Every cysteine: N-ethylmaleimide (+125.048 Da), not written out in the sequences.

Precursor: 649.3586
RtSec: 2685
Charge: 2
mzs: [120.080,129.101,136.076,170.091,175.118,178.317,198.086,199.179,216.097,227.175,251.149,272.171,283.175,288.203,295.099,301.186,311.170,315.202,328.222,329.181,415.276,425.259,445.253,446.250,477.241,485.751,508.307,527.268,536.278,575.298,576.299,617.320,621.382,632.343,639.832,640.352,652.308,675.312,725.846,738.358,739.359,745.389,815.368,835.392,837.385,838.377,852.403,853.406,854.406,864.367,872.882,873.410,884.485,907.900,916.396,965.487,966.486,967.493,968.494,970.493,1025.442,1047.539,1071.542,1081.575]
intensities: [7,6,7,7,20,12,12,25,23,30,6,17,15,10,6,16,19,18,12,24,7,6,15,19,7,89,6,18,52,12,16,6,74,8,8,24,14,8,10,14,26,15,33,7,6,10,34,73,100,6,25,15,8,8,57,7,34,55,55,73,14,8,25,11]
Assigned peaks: 175.118 y_1 +R | 288.203 y_2 +L | 617.320 y_5 +EAE | 745.389 y_6 +Q | 970.493 y_8 +PQ | 485.751 y_8^2 | 1071.542 y_9 +T | 536.278 y_9^2 | 227.175 b_2 +LL | 328.222 b_3 +T | 477.241 y_8-NH3^2 | 527.268 y_9-H2O^2 | 199.179 a_2 | 640.352 precursor-H2O^2
Peptide candidates:
* LLTPQQEAELR (0.99)
Chemical formula: C56H96N16O19 | Share of listed intensity explained: 29% | Cleavages seen: 6 of 10 | Precursor neutral mass: 1296.703 Da | Stretches of unproven order: P4-Q5, E7-E9

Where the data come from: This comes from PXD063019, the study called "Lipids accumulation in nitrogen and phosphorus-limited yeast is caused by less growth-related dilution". Species listed for the study: Yarrowia lipolytica and Rhodotorula toruloides. Conditions of this sample: strain: IFO0880; material: cells; method: label-free data-dependent acquisition, Orbitrap Fusion Lumos. The protein sample was treated with trypsin for digestion. How were the ions fragmented? By HCD.